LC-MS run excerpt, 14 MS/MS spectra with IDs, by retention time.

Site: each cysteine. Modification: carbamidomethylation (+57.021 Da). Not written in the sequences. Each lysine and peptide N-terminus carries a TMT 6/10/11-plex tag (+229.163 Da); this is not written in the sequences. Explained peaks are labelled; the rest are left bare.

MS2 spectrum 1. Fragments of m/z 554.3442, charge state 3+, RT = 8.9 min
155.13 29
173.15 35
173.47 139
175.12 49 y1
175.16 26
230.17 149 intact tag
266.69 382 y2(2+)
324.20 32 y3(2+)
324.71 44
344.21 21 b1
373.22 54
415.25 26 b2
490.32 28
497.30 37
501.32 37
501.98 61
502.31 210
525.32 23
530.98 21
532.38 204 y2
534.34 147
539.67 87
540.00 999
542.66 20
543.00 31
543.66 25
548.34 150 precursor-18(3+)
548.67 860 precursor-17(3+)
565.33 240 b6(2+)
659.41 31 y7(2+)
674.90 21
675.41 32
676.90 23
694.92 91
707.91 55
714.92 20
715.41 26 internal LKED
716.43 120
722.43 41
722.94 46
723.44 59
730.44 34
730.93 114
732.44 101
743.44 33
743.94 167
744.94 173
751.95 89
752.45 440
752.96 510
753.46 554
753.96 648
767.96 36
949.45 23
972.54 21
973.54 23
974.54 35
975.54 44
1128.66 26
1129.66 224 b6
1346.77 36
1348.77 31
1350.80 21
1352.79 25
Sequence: NALKEDKR (fairly high)
Formula: C64[13C]12H132N17[15N]3O20; Theoretical neutral mass: 1660.0240 Da; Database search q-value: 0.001

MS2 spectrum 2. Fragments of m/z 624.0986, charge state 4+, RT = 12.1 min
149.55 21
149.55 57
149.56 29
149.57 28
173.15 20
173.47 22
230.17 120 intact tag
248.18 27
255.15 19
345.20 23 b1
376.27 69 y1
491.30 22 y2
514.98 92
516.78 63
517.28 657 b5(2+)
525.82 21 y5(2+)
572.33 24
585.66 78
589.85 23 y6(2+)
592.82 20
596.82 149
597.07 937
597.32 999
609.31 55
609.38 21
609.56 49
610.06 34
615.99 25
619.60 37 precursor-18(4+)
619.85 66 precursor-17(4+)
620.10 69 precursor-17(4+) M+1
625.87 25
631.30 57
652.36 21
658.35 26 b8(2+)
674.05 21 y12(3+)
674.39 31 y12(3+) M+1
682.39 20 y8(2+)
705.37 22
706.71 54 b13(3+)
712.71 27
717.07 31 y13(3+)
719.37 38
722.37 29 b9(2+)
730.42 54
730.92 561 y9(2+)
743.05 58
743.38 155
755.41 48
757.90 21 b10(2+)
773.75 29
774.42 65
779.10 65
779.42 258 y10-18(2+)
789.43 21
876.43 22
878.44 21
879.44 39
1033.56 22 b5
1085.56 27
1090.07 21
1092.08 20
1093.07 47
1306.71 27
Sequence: DESKDPNAQAMKDK (high)
Formula: C95[13C]16H185N23[15N]4O34S; Theoretical neutral mass: 2492.3716 Da; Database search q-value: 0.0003

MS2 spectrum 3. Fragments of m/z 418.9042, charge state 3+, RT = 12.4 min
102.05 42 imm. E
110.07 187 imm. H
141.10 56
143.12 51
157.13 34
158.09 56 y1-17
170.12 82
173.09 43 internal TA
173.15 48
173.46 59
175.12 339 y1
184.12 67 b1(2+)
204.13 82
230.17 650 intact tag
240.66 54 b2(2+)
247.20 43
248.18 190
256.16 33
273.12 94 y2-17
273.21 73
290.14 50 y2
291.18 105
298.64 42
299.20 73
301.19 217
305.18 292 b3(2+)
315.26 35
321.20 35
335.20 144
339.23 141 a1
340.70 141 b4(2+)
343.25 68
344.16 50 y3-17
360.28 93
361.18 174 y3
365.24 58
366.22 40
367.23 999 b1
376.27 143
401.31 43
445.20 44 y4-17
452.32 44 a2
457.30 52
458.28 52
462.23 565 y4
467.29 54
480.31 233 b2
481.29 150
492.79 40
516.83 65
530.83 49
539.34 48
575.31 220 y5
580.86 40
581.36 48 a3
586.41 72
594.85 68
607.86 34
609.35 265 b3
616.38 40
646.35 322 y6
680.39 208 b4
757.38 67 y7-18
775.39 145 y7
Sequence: HIEALTADR (high)
Formula: C51[13C]4H92N15[15N]O17; Theoretical neutral mass: 1253.6931 Da; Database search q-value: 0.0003

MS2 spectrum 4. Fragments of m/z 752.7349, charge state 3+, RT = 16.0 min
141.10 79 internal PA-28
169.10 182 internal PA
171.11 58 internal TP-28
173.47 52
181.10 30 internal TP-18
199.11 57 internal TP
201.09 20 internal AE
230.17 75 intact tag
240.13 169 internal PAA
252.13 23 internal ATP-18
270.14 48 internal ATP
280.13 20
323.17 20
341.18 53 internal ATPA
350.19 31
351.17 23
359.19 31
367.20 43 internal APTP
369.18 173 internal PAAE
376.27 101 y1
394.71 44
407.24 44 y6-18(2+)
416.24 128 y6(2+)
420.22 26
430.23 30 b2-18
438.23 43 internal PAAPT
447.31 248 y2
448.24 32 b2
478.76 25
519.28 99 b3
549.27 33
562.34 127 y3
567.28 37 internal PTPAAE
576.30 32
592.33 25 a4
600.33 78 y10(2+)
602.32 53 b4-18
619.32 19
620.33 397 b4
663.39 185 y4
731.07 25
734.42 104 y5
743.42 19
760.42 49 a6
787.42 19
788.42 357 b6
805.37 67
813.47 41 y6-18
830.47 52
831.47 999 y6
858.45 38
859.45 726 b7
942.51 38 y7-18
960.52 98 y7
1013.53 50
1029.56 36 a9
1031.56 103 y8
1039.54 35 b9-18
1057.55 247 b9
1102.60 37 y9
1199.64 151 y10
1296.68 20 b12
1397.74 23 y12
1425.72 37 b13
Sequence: SMATPAAPTPAAEPATDAK (high)
Formula: C92[13C]8H164N22[15N]2O32S; Theoretical neutral mass: 2255.1873 Da; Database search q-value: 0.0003

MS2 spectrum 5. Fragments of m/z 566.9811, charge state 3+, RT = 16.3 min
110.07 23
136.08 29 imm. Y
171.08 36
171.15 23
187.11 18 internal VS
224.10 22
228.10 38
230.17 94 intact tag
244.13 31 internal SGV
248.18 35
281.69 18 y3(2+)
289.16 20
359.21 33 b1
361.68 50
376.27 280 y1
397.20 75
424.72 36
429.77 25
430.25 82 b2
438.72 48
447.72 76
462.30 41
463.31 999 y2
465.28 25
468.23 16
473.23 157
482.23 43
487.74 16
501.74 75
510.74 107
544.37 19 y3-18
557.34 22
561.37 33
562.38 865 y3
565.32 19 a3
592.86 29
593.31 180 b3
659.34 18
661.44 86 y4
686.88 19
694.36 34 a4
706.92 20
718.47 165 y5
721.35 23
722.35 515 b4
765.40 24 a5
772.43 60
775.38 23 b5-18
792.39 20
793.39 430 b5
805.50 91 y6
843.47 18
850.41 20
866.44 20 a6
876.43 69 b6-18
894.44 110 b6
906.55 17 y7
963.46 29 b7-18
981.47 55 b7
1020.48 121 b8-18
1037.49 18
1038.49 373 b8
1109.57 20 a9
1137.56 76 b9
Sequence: EAYEATSGVVSK (high)
Formula: C69[13C]8H125N15[15N]2O25; Theoretical neutral mass: 1697.9242 Da; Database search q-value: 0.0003

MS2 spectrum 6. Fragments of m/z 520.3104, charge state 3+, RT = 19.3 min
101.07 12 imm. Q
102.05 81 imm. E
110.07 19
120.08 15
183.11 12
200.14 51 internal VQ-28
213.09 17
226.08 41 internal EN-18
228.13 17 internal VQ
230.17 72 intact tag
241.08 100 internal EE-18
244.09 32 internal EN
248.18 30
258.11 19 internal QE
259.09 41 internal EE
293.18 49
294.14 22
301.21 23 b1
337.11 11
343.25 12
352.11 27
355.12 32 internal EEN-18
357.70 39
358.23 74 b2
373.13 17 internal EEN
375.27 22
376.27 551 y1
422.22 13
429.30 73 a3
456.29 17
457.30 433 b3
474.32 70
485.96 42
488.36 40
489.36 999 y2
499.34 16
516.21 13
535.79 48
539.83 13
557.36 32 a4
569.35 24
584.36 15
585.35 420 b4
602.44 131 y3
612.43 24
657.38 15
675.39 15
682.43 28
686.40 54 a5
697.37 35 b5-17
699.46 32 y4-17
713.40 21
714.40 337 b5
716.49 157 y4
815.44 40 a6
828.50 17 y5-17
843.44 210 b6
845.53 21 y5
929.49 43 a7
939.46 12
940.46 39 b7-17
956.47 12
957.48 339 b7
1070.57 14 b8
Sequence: AGVQEENILK (high)
Formula: C63[13C]8H121N15[15N]2O21; Theoretical neutral mass: 1557.9132 Da; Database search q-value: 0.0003

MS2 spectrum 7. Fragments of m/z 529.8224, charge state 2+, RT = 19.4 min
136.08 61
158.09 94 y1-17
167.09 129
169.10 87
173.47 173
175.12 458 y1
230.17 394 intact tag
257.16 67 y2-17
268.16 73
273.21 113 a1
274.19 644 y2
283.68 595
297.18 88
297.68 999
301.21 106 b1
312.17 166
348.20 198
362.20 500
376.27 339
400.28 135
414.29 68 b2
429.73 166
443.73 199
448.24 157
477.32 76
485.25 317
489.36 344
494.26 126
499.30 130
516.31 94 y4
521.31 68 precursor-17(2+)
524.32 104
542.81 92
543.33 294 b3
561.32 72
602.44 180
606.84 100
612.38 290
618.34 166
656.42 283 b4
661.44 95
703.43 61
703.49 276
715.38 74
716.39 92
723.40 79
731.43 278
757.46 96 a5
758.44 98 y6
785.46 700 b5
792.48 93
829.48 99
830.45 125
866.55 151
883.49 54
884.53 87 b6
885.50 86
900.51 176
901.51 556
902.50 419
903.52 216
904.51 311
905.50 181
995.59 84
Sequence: AIEIEVR (high)
Formula: C44[13C]4H84N11[15N]O14; Theoretical neutral mass: 1057.6334 Da; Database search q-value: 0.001

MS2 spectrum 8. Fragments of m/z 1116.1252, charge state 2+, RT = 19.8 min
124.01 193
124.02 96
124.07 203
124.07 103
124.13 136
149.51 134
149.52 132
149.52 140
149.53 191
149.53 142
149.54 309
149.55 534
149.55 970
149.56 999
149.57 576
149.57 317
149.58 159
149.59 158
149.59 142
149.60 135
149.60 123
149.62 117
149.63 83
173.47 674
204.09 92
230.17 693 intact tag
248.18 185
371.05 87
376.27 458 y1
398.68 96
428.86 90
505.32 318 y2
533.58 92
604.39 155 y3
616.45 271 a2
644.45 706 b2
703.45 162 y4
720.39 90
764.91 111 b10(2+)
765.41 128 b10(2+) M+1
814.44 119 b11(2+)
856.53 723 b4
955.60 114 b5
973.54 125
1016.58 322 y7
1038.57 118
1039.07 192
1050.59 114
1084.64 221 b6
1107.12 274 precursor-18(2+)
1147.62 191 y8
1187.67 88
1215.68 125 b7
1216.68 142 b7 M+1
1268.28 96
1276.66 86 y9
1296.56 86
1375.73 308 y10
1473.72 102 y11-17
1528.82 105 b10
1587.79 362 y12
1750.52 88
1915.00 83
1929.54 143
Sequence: GKPDVEMPSEVVEK (high)
Formula: C90[13C]12H170N19[15N]3O30S; Theoretical neutral mass: 2230.2488 Da; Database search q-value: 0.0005

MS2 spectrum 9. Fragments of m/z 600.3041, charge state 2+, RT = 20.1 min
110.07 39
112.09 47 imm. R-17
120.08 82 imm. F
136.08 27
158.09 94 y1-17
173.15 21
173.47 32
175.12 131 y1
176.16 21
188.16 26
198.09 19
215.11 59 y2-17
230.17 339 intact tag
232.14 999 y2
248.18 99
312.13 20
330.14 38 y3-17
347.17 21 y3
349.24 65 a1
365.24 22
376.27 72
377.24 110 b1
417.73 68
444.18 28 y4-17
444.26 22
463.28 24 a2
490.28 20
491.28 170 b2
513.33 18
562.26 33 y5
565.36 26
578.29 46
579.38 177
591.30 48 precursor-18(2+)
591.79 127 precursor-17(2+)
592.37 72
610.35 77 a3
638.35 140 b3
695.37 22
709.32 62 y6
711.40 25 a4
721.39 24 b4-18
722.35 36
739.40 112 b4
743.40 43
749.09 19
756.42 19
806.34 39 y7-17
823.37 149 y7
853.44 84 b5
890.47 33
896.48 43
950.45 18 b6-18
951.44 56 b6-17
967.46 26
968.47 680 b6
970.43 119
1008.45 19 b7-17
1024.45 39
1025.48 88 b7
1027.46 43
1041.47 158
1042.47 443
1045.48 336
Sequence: FNFTNDGR (high)
Formula: C50[13C]4H79N14[15N]O16; Theoretical neutral mass: 1198.5934 Da; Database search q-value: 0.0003

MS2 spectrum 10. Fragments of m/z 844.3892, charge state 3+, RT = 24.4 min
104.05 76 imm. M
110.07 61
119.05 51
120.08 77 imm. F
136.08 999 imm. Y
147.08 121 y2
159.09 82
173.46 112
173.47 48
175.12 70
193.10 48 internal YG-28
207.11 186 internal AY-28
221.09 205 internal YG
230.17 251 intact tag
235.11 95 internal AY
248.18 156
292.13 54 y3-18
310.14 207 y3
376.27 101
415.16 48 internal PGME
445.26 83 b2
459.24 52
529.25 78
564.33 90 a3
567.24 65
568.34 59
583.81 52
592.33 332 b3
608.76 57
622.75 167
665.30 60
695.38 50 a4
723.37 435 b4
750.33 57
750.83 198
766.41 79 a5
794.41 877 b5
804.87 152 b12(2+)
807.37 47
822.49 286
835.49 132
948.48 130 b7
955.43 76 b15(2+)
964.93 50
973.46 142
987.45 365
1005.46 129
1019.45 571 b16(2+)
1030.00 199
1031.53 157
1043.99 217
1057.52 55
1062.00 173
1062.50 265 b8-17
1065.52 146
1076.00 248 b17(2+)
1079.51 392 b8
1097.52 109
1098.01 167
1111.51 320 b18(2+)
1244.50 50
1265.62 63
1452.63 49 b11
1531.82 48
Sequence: TNFMAPGMEEDRPM[+15.9949]GQIAYGA (high)
Formula: C105[13C]4H168N27[15N]O35S3; Theoretical neutral mass: 2530.1494 Da; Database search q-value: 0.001

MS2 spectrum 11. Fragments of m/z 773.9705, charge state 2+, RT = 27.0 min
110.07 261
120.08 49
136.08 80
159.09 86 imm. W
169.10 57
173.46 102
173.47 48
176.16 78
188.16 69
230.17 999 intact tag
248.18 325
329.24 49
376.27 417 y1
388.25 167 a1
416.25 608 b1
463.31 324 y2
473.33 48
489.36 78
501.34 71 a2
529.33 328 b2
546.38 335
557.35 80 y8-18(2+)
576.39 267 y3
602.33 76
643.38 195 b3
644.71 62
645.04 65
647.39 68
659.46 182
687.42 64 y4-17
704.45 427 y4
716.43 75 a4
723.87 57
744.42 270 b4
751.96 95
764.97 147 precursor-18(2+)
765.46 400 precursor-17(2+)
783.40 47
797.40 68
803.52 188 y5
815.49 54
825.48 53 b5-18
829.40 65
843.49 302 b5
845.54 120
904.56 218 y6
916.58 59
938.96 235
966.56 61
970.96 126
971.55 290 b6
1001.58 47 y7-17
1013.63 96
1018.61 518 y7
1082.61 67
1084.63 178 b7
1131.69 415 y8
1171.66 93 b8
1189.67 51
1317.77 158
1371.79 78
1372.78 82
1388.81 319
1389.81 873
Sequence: WINTVQLSK (high)
Formula: C66[13C]8H121N15[15N]2O18; Theoretical neutral mass: 1545.9285 Da; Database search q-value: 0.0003

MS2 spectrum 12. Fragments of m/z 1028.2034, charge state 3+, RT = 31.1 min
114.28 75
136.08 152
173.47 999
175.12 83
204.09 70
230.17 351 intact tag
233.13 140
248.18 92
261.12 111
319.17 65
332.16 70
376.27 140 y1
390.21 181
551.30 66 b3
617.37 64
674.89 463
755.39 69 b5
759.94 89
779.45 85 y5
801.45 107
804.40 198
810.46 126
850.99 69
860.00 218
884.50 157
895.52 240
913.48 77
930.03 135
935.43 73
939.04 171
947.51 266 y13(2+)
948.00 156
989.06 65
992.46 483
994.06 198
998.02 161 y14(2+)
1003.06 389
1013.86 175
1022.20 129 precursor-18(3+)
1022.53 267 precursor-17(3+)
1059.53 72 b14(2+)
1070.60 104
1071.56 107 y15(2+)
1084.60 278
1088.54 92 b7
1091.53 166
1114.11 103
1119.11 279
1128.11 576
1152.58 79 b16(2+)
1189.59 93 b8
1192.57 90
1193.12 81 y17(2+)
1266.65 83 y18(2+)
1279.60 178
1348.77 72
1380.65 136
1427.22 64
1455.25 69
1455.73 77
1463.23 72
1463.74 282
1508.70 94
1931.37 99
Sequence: SSFFGWFTPSEKEESVSTQSK (fairly high)
Formula: C132[13C]12H215N28[15N]3O43; Theoretical neutral mass: 3081.5904 Da; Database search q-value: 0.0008

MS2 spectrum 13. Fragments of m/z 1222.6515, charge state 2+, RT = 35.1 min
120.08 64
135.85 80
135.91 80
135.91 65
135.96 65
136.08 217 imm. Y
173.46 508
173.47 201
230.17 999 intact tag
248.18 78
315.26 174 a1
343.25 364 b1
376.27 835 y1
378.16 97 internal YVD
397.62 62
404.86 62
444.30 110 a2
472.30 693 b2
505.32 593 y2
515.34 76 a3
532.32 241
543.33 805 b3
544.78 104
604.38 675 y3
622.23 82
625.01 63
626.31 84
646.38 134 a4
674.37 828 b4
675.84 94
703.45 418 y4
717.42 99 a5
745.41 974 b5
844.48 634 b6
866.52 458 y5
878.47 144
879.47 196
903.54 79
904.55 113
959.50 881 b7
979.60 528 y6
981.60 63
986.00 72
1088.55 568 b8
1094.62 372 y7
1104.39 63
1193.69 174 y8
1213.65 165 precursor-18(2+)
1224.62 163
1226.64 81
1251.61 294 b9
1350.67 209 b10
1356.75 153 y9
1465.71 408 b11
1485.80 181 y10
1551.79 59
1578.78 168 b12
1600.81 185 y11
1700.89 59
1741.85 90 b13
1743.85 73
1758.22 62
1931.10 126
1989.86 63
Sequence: LEAMAVDEYVDLYVVEK (high)
Formula: C106[13C]8H180N20[15N]2O34S; Theoretical neutral mass: 2443.2962 Da; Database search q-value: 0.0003

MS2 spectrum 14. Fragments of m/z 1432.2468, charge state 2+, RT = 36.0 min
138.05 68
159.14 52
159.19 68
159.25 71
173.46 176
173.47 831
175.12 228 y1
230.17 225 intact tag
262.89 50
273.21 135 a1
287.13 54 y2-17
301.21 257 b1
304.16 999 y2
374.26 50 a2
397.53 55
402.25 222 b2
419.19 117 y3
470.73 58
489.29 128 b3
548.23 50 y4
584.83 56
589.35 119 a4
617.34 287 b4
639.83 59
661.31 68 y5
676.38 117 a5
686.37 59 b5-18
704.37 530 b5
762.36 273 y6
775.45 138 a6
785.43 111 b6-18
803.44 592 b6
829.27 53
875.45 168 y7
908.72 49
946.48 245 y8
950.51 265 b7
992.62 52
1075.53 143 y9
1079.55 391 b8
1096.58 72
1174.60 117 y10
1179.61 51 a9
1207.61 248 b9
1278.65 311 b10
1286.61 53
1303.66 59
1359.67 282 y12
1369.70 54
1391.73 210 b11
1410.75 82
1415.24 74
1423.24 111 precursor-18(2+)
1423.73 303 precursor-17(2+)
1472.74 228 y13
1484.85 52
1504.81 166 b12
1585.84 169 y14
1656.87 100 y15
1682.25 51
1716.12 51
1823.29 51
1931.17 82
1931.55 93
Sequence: ATSQSVFEQALLGQVEALTLEDER (high)
Formula: C121[13C]4H204N31[15N]O44; Theoretical neutral mass: 2862.4814 Da; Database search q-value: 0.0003

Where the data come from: Biological source: Thermochaetoides thermophila. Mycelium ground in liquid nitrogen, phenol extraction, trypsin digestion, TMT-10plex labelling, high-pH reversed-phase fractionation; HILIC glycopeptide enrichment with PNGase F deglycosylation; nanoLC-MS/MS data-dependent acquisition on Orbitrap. The sample: strain: CGMCC 3.17990; material: mycelium; medium: CCM medium; time: 3 days growth; temperature: 30, 50 and 55 °C mixed in one TMT set; fraction: 12. Peptides were produced with trypsin as the protease. MS2 spectra: HCD, acquired on Q Exactive Plus.